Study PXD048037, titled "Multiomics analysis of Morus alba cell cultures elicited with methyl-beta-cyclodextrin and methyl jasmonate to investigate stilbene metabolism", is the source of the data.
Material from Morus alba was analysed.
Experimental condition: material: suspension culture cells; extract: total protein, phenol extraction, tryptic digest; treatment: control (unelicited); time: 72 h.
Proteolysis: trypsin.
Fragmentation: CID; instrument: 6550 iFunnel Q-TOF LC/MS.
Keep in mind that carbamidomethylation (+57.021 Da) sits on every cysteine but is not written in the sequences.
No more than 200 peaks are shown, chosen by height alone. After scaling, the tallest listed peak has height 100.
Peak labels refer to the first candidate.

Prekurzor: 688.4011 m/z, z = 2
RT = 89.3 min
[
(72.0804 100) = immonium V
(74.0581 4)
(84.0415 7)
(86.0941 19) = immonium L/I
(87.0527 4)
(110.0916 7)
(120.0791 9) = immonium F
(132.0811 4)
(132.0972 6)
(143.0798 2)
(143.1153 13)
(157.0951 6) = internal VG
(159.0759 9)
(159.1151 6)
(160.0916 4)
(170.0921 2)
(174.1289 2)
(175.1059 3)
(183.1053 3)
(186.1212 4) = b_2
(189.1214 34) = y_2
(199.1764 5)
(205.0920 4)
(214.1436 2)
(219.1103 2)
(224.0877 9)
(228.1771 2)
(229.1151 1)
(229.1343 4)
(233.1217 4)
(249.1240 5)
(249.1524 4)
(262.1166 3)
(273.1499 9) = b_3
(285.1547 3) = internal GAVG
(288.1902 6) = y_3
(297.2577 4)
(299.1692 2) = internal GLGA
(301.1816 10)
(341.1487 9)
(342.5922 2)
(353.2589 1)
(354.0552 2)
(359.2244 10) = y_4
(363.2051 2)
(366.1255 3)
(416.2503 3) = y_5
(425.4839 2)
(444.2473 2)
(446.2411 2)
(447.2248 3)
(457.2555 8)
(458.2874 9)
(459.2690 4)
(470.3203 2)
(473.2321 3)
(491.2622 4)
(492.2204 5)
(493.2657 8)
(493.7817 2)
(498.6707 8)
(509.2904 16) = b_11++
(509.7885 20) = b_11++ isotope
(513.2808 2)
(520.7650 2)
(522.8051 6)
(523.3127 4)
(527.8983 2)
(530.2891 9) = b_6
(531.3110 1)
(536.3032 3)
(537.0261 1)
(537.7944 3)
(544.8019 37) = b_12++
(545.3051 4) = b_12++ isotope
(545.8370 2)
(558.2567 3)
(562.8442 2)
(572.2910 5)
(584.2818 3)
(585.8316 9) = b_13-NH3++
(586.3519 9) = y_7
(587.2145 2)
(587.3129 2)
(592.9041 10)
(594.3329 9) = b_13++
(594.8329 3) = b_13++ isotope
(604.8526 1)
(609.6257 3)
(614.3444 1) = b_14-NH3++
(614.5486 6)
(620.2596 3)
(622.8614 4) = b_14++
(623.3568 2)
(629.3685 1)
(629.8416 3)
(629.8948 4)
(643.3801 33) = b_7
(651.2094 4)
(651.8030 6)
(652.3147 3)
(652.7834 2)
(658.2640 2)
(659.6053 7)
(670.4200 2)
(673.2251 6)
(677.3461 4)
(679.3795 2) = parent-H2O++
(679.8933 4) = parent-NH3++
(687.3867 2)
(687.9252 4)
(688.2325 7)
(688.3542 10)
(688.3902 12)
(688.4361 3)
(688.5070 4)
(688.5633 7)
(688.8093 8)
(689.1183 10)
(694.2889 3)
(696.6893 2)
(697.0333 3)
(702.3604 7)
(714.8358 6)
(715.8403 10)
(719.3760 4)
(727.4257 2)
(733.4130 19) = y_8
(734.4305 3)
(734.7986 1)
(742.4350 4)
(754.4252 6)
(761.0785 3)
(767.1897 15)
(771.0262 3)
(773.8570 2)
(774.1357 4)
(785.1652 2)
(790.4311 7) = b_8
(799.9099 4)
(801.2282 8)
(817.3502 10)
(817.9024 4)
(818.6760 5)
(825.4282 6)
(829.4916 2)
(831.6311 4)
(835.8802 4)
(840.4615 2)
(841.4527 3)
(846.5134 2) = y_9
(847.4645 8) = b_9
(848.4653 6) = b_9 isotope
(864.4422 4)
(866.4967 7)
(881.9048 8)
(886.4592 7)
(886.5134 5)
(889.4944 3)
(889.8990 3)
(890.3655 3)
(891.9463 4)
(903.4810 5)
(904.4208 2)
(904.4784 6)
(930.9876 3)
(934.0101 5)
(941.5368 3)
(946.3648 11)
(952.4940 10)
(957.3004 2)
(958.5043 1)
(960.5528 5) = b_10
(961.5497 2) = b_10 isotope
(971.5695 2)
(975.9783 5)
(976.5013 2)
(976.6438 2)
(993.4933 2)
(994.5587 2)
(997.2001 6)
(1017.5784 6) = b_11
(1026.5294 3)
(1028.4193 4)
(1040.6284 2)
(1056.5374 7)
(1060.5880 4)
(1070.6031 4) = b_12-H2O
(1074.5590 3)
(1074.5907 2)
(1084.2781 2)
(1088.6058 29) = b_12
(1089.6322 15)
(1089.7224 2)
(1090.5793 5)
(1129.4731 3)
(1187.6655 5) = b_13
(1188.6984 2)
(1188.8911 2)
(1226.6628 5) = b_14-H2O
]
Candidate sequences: {"KGSSVAIFGLGAVGL": "99%"}
Chemical formula: C63H106N16O18; Mass error: +0.4 ppm; Bond coverage: 11 of 14; Neutral mass: 1374.788 Da; Specificity: one end was not made by the enzyme; Residues the ladder does not order: K1-G2, S4-A6